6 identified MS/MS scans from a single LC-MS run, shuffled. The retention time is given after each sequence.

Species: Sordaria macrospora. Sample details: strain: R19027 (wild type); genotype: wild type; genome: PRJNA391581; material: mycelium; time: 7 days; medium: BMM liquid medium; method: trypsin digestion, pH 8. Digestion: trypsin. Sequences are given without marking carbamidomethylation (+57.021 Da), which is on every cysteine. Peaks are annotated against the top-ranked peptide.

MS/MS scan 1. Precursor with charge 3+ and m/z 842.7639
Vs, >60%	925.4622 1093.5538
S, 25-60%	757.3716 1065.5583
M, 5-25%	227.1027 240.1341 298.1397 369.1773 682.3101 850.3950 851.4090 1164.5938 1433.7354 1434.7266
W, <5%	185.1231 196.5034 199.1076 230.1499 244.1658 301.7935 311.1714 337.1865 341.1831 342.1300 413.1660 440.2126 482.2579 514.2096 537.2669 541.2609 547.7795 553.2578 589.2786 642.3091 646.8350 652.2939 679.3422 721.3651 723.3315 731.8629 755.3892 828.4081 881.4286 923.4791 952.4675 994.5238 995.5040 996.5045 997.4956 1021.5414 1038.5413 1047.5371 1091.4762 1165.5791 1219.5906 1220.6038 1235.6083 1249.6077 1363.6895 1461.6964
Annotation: y2 +PK = 244.1658; y5 +SEE = 589.2786; y7 +PA = 757.3716; y8 +A = 828.4081; y9 +P = 925.4622; y10 +A = 996.5045; y11 +P = 1093.5538; y12 +A = 1164.5938; y13 +A = 1235.6083; y15 +PE = 1461.6964; b7 = 755.3892; b9 +PA = 923.4791; b10 +A = 994.5238; b11 +A = 1065.5583; b15 = 1433.7354; y6-H2O = 642.3091; b11-H2O = 1047.5371; internal PE-CO = 199.1076; internal PE = 227.1027; internal TK = 230.1499; internal APA = 240.1341; internal EAP = 298.1397; internal APAA = 311.1714; internal APAP = 337.1865; internal KPD = 341.1831; internal PDE = 342.1300; internal EAPA = 369.1773; internal PDEA = 413.1660; internal PAAAPE = 537.2669; internal PAPASE = 553.2578; b15 M+1 = 1434.7266
Putative IDs:
1) ITKPDEAPAAAPEAAPAPAPASEEPK: confident, 99%
Elution time: 34.8 minutes

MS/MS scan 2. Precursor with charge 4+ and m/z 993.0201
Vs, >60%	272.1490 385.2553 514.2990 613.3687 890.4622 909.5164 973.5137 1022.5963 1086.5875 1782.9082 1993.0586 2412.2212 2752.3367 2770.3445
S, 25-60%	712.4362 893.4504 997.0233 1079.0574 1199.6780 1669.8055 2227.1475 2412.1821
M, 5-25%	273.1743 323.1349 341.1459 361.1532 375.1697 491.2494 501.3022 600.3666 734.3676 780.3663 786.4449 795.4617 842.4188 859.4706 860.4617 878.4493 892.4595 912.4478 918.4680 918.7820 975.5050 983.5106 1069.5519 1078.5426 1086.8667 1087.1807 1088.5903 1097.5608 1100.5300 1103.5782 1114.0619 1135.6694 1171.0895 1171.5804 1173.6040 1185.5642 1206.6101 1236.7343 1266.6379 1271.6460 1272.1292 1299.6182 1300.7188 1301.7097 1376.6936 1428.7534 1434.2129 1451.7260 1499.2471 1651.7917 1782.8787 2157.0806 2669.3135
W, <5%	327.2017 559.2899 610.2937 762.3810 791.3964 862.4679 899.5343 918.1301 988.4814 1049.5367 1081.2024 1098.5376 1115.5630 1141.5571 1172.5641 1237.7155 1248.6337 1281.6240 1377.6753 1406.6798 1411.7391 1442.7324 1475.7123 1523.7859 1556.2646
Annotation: y3 +IPR = 385.2553; y4 +E = 514.2990; y5 +V = 613.3687; y6 +V = 712.4362; y7 +M(ox) = 859.4706; y8 +N = 973.5137; y10 +IL = 1199.6780; y11 +T = 1300.7188; b4 = 491.2494; b6 +KD = 734.3676; b7 +G = 791.3964; b8 +V = 890.4622; b10 +PV = 1086.5875; b11 +S = 1173.6040; b15 = 1669.8055; b16 +I = 1782.9082; b18 +PL = 1993.0586; b18++ = 997.0233; b19++ +Y = 1078.5426; b20 +A = 2227.1475; b20++ = 1114.0619; b21++ +N = 1171.0895; b22 +A = 2412.2212; b22++ = 1206.6101; b24 +EQ = 2669.3135; b25 +T = 2770.3445; y8-CH4SO = 909.5164; y9-CH4SO = 1022.5963; y11-CH4SO = 1236.7343; y12-NH3 = 1411.7391; b10-NH3 = 1069.5519; b15-H2O = 1651.7917; b25-H2O = 2752.3367; b25-H2O++ = 1376.6936; a8 = 862.4679; internal NM(ox)V = 361.1532; internal LNM(ox) = 375.1697; internal PLYAN = 559.2899; internal PFHDI = 610.2937
Putative IDs:
1) VYVEKDGVPVSPFHDIPLYANAEQTILNM(ox)VVEIPR: confident, 99%
Elution time: 96.6 minutes

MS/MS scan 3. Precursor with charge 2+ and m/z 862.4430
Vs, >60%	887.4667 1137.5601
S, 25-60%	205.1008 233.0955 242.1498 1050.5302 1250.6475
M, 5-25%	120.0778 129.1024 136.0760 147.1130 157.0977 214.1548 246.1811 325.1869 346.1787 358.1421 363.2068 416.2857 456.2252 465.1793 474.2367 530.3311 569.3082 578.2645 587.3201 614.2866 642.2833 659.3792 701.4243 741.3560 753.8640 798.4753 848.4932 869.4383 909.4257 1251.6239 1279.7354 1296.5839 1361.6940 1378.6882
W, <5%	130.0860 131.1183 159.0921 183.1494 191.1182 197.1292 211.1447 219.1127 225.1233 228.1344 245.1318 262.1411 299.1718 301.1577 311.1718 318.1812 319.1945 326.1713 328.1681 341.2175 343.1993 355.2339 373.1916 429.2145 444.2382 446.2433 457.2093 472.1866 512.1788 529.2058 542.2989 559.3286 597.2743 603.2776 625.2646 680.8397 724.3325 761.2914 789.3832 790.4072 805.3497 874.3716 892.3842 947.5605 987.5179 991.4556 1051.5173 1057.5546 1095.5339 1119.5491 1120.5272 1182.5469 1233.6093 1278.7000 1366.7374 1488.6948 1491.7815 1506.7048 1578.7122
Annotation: y1 +K = 147.1130; y2 +V = 246.1811; y4 +GI = 416.2857; y5 +N = 530.3311; y6 +E = 659.3792; y7 +M = 790.4072; y8 +P = 887.4667; y8++ = 444.2382; y9 +Y = 1050.5302; y10 +S = 1137.5601; y11 +I = 1250.6475; y12 +Q = 1378.6882; y13 +L = 1491.7815; b2 +TM = 233.0955; b3 +L = 346.1787; b4 +Q = 474.2367; b5 +I = 587.3201; y1-H2O = 129.1024; y1-NH3 = 130.0860; y10-H2O = 1119.5491; y10-NH3 = 1120.5272; y11-NH3 = 1233.6093; y12-NH3 = 1361.6940; y12-H2O++ = 680.8397; b3-H2O = 328.1681; b4-H2O = 456.2252; b4-NH3 = 457.2093; b5-H2O = 569.3082; a2 = 205.1008; a3 = 318.1812; a4 = 446.2433; a5 = 559.3286; internal LQ-CO = 214.1548; internal LQ = 242.1498; internal ML = 245.1318; internal LQI = 355.2339; internal PME = 358.1421; internal MLQ = 373.1916; internal PMEN = 472.1866; internal PMENG = 529.2058; immonium Y = 136.0760
Putative IDs:
1) TMLQISYPMENGIVK: confident, 99%
Elution time: 68.8 minutes

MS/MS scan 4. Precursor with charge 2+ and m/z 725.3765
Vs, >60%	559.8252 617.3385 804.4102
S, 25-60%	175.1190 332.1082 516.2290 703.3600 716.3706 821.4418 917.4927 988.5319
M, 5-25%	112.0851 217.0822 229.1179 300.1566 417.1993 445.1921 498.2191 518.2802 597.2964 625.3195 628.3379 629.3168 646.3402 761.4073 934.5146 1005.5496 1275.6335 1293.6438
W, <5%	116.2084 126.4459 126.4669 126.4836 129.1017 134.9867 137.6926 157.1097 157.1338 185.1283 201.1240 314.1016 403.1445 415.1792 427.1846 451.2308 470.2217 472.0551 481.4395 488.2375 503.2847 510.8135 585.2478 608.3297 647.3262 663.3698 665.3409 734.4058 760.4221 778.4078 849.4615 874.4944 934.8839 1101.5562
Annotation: y1 +R = 175.1190; y5 = 663.3698; y6 +A = 734.4058; y7 +S = 821.4418; y8 +I = 934.5146; y9 +A = 1005.5496; y9++ = 503.2847; y10++ +L = 559.8252; y11++ +D = 617.3385; b2 +TD = 217.0822; b3 +D = 332.1082; b4 +L = 445.1921; b5 +A = 516.2290; b6 +I = 629.3168; b12 = 1275.6335; y1-H2O = 157.1097; y4-NH3 = 518.2802; y5-NH3 = 646.3402; y7-NH3 = 804.4102; y8-NH3 = 917.4927; y9-NH3 = 988.5319; y11-H2O++ = 608.3297; b3-H2O = 314.1016; b4-H2O = 427.1846; b5-H2O = 498.2191; a4 = 417.1993; a5 = 488.2375; parent-H2O++ = 716.3706; internal LA-CO = 157.1338; internal LA = 185.1283; internal IS = 201.1240; internal DL = 229.1179; internal DLA = 300.1566; internal DDLA = 415.1792
Putative IDs:
1) TDDLAISAQGFRR: confident, 99%
Elution time: 36.0 minutes

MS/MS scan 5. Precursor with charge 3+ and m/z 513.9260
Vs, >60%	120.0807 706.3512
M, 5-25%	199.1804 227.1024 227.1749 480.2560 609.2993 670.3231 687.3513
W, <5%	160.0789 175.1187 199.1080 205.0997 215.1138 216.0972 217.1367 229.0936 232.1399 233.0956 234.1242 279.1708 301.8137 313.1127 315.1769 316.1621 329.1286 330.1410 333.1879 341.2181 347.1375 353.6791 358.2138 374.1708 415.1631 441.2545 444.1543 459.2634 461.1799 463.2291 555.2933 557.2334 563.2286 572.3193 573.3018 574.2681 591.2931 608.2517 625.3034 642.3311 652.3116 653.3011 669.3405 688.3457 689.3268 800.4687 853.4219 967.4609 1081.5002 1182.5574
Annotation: y1 +R = 175.1187; y2 +G = 232.1399; y3 +T = 333.1879; y4 +F = 480.2560; y5 +E = 609.2993; y6 +P = 706.3512; y6++ = 353.6791; y7 +F = 853.4219; y8 +N = 967.4609; y9 +N = 1081.5002; y10 +T = 1182.5574; b2 +LL = 227.1749; b3 +M = 358.2138; b4 +T = 459.2634; b5 +N = 573.3018; b6 +N = 687.3513; y2-NH3 = 215.1138; y3-H2O = 315.1769; y3-NH3 = 316.1621; y4-NH3 = 463.2291; y5-H2O = 591.2931; y6-H2O = 688.3457; y6-NH3 = 689.3268; b4-H2O = 441.2545; b5-H2O = 555.2933; b6-H2O = 669.3405; b6-NH3 = 670.3231; a2 = 199.1804; internal PE-CO = 199.1080; internal MT-CO = 205.0997; internal TN = 216.0972; internal PE = 227.1024; internal NN = 229.0936; internal MT = 233.0956; internal MTN-H2O = 329.1286; internal TNN = 330.1410; internal MTN = 347.1375; internal FPE = 374.1708; internal MTNN = 461.1799; immonium F = 120.0807
Putative IDs:
1) LLMTNNFPEFTGR: confident, 99%
Elution time: 66.2 minutes

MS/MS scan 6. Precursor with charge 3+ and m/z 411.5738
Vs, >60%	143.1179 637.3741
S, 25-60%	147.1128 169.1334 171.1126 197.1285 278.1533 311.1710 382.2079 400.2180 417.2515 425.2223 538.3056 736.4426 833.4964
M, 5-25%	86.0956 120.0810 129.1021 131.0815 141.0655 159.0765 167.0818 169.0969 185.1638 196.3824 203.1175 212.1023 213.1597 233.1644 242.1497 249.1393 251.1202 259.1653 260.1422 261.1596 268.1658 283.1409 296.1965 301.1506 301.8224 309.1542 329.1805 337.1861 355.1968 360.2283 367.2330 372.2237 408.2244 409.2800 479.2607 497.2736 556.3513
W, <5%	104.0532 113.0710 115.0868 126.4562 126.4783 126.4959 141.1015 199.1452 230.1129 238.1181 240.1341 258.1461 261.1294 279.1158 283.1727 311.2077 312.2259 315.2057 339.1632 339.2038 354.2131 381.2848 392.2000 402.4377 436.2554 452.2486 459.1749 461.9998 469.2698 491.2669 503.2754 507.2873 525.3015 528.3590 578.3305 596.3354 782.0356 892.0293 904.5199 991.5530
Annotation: y1 +K = 147.1128; y2 +M = 278.1533; y3 +F = 425.2223; y4 +L = 538.3056; y5 +V = 637.3741; y6 +V = 736.4426; y7 +P = 833.4964; y7++ = 417.2515; b2 +AV = 171.1126; b3 +A = 242.1497; b4 +S = 329.1805; b5 +A = 400.2180; b6 +P = 497.2736; b7 +V = 596.3354; y1-H2O = 129.1021; y2-H2O = 260.1422; y2-NH3 = 261.1294; b4-H2O = 311.1710; b5-H2O = 382.2079; b6-H2O = 479.2607; b7-H2O = 578.3305; a2 = 143.1179; a5 = 372.2237; internal AS-CO = 131.0815; internal AS-H2O = 141.0655; internal AP-CO = 141.1015; internal AS = 159.0765; internal AP = 169.0969; internal PV-CO = 169.1334; internal VL-CO = 185.1638; internal PV = 197.1285; internal VV = 199.1452; internal ASA-H2O = 212.1023; internal VL = 213.1597; internal ASA = 230.1129; internal LF-CO = 233.1644; internal VAS-H2O = 240.1341; internal FM-CO = 251.1202; internal VAS = 258.1461; internal LF = 261.1596; internal APV = 268.1658; internal FM = 279.1158; internal PVV = 296.1965; internal VVL = 312.2259; internal SAPV = 355.1968; internal VLF = 360.2283; internal APVV = 367.2330; internal LFM = 392.2000; internal PVVL = 409.2800; internal VLFM = 491.2669; internal PVVLF = 556.3513; immonium L/I = 86.0956; immonium M = 104.0532; immonium F = 120.0810
Putative IDs:
1) AVASAPVVLFMK: confident, 99%
Elution time: 66.9 minutes